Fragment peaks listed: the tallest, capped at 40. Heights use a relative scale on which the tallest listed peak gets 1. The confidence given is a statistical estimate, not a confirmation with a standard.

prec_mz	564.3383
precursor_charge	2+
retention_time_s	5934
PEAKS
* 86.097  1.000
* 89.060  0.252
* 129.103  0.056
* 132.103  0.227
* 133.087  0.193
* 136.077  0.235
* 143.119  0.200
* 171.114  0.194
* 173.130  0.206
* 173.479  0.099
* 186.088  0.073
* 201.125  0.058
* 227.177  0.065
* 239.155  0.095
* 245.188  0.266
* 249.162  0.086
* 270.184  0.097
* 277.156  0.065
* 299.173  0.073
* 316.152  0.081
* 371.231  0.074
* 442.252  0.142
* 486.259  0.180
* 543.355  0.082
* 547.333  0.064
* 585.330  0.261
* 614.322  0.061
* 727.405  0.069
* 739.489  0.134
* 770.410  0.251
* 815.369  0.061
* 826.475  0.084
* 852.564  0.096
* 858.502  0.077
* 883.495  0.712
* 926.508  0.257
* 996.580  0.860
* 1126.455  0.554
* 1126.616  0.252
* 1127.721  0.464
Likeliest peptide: AVVTDVGQILL 99%
Chemical formula: C51H90N12O16; Explained intensity: 60%; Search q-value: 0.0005; Protein: Protein ELYS (AHCTF1, Q8WYP5); Protein's organism: Homo sapiens; Neutral mass: 1126.662 Da
Peak annotations:
132.103	y1
245.188	y2
543.355	y5
858.502	y8
171.114	b2
270.184	b3
371.231	b4
486.259	b5
585.330	b6
770.410	b8
883.495	b9
996.580	b10
227.177	y2-H2O
143.119	a2
173.130	int(VT-CO)
186.088	int(GQ)
201.125	int(VT)
299.173	int(GQI)
316.152	int(VTD)
86.097	imm L/I

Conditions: Organism: Homo sapiens. The sample: run type: fraction series; strain: SK-N-MC expressing HLA-A*02:01; material: cells; health: Ewing sarcoma; treatment: untreated; extract: HLA class I peptides (bb7.2 immunoprecipitation); fraction: 2. Which protease was used? None; the peptides were measured undigested. These spectra were measured on Orbitrap Fusion.